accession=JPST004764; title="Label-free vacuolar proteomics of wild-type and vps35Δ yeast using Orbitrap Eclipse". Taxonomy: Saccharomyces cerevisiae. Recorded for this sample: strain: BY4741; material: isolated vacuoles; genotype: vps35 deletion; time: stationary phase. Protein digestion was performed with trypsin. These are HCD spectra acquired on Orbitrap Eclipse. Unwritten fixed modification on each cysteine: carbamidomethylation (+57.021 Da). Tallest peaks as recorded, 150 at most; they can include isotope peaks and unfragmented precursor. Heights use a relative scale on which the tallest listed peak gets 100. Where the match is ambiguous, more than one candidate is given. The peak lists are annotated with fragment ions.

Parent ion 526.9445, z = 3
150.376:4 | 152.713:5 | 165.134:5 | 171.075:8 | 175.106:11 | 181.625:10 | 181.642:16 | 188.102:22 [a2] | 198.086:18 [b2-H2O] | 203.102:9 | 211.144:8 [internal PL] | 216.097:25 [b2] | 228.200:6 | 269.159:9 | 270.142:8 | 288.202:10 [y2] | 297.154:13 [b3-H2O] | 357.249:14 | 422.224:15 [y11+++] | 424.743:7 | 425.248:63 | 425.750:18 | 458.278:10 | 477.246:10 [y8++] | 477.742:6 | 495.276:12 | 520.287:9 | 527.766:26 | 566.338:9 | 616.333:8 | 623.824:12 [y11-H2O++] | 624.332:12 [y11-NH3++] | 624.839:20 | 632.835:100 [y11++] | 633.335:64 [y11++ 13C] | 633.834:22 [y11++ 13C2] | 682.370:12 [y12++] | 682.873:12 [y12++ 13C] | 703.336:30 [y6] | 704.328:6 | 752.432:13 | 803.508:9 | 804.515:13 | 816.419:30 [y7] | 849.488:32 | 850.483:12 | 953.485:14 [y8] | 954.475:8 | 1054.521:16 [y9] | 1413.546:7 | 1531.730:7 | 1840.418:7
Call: NTVPLTHLGNDEIR
Probability: 99%
Could also be: n/a
Modifications: none | Molecular formula: C67H111N21O23 | Intensity explained: 52% | From protein: Ribosome-interacting GTPase 1 (RBG1, P39729) | Protein positions: 194-207 | Taxon: Saccharomyces cerevisiae | Neutral mass: 1577.812 Da | Peptide ends: one end was not made by the enzyme